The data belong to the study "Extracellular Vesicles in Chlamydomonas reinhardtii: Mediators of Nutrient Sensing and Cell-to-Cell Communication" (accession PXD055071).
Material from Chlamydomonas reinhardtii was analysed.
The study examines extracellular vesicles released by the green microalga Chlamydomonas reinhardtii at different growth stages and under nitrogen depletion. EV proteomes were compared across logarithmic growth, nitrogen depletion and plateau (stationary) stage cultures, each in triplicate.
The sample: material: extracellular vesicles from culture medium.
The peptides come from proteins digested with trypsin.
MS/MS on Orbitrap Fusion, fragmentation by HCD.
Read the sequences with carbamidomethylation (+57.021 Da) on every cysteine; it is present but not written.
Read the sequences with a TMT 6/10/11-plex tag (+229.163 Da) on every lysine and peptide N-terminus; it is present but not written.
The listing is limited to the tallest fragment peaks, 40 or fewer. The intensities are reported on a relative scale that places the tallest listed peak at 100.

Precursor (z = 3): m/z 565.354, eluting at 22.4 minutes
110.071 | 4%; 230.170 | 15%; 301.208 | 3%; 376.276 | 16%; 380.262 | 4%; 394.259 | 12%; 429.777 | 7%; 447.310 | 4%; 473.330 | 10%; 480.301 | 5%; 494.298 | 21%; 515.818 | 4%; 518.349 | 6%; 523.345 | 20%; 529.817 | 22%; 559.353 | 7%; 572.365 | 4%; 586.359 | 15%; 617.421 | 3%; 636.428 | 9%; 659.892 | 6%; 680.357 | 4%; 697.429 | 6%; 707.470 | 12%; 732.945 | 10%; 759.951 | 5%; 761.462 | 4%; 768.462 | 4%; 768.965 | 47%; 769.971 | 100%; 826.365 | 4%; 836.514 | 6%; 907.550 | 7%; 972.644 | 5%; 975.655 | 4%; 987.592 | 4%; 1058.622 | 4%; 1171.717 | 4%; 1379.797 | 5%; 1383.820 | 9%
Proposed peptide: AKEAEALFK
P(correct): 0.99
Molecular formula: C70[13C]12H135N14[15N]3O20
Monoisotopic mass: 1693.0383 Da
Explained intensity: 44%
Bonds covered: 7 of 8
Neutral mass: 1693.040 Da
Order not fixed by the main ion series: K2-E3
Interpreted peaks: 529.817 b6++ | 494.298 b5++ | 523.345 y2 | 376.276 y1 | 230.170 tag ion | 586.359 b7++ | 707.470 y4 | 394.259 b3++ | 636.428 y3 | 907.550 y6 | 559.353 precursor-H2O+++ | 429.777 b4++ | 697.429 y8++ | 659.892 b8++ | 836.514 y5 | 1171.717 b7 | 1058.622 b6 | 987.592 b5 | 301.208 b1